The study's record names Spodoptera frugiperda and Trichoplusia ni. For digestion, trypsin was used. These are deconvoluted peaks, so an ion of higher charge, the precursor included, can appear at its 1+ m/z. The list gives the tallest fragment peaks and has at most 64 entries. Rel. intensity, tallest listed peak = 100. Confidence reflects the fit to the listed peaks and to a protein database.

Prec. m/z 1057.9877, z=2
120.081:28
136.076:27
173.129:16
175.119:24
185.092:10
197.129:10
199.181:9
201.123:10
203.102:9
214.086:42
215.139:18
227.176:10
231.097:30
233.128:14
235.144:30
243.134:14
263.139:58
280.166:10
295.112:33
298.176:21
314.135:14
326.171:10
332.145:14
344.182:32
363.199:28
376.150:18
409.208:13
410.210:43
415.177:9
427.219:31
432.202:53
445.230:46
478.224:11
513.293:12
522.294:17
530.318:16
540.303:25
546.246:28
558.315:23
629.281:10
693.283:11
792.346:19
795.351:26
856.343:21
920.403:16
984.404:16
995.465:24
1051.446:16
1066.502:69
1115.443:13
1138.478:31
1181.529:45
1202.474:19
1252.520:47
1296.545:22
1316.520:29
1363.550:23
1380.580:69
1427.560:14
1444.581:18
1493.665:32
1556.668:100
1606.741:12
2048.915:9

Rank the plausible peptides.
LTTELIQNSMQYM(ox)NPC(cam)R, probability 99%

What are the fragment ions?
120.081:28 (unassigned)
136.076:27 (Imm-Y)
173.129:16 (unassigned)
175.119:24 (y1)
185.092:10 (unassigned)
197.129:10 (b2-18)
199.181:9 (unassigned)
201.123:10 (unassigned)
203.102:9 (unassigned)
214.086:42 (unassigned)
215.139:18 (b2)
227.176:10 (unassigned)
231.097:30 (unassigned)
233.128:14 (unassigned)
235.144:30 (unassigned)
243.134:14 (unassigned)
263.139:58 (unassigned)
280.166:10 (unassigned)
295.112:33 (unassigned)
298.176:21 (b3-18)
314.135:14 (int(TTE-18))
326.171:10 (int(TEL-18))
332.145:14 (int(TTE))
344.182:32 (int(TEL))
363.199:28 (unassigned)
376.150:18 (unassigned)
409.208:13 (unassigned)
410.210:43 (unassigned)
415.177:9 (y3-17)
427.219:31 (b4-18)
432.202:53 (y3)
445.230:46 (b4)
478.224:11 (unassigned)
513.293:12 (unassigned)
522.294:17 (unassigned)
530.318:16 (a5)
540.303:25 (b5-18)
546.246:28 (y4)
558.315:23 (b5)
629.281:10 (y5-64)
693.283:11 (y5)
792.346:19 (y6-64)
795.351:26 (unassigned)
856.343:21 (y6)
920.403:16 (y7-64)
984.404:16 (y7)
995.465:24 (unassigned)
1051.446:16 (y8-64)
1066.502:69 (unassigned)
1115.443:13 (y8)
1138.478:31 (y9-64)
1181.529:45 (unassigned)
1202.474:19 (y9)
1252.520:47 (y10-64)
1296.545:22 (unassigned)
1316.520:29 (y10)
1363.550:23 (unassigned)
1380.580:69 (y11-64)
1427.560:14 (y11-17)
1444.581:18 (y11)
1493.665:32 (y12-64)
1556.668:100 (unassigned)
1606.741:12 (y13-64)
2048.915:9 (unassigned)